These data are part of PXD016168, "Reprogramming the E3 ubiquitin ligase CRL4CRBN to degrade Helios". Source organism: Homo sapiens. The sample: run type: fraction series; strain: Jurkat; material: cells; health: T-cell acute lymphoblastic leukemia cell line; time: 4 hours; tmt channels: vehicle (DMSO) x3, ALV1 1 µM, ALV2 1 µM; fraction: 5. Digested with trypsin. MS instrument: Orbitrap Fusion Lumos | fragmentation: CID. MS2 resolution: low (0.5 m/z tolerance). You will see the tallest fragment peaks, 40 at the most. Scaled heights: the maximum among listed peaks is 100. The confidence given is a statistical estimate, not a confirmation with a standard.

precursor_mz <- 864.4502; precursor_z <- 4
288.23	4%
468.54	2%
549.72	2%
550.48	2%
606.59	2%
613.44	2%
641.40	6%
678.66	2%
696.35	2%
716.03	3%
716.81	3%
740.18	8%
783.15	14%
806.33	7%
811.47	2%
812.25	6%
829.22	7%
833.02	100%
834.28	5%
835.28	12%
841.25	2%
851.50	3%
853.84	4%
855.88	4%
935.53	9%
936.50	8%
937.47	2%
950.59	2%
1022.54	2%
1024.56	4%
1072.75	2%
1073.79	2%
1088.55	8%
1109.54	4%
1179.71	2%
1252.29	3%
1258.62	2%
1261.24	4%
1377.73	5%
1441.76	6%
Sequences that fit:
1) [+229.1629]-SSNDHGSLALTPRPQLELAESSPAASFLSSR - 90%
Modifications: a TMT 6/10/11-plex tag on the N-terminus
Error: +0.7 ppm
Matched intensity: 53%
Species: Homo sapiens
Order taken from the database: S1-Q15, L16-A19, P23-A25, S26-R31
Assigned peaks: y6+ = 696.35 | y9+ +PAA = 935.53 | y9++ = 468.54 | y10+ +S = 1022.54 | y11+ +S = 1109.54 | y16++ = 833.02 | b19+++ = 740.18 | b20+++ or b13++ = 783.15